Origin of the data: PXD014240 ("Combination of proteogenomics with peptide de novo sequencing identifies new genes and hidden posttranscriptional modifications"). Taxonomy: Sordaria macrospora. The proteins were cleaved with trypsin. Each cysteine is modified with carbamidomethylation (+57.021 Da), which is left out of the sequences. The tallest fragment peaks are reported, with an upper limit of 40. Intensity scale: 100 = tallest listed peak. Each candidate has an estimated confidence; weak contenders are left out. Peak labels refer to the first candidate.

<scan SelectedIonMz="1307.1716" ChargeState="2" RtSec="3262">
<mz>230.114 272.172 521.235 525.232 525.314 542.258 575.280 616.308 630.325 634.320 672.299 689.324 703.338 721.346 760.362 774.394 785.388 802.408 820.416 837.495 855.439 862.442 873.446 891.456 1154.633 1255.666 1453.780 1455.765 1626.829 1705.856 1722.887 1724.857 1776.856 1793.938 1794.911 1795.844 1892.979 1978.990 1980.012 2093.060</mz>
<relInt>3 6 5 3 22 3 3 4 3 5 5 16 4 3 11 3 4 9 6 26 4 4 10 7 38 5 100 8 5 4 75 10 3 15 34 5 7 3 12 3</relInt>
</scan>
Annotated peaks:
230.11	internal TQ
272.17	y2
521.24	b5
525.31	y5
616.31	b6-H2O
630.33	internal PGYPSK
634.32	b6
703.34	b7-H2O
721.35	b7
802.41	b8-H2O
820.42	b8
837.50	y8
873.45	b9-H2O
891.46	b9
1154.63	y11
1255.67	y12
1453.78	y14
1705.86	y17-NH3
1722.89	y17
1776.86	b18
1793.94	y18
1892.98	y19
1980.01	y20
Peptide call: GSTQFLSVAPGDPTTPGYPSKPGVPR
Certainty: probable
Modifications: none; Precursor mass error: +2.0 ppm; Bond coverage: 11 of 25; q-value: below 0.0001; Protein's organism: Sordaria macrospora; Observed mass: 2612.329 Da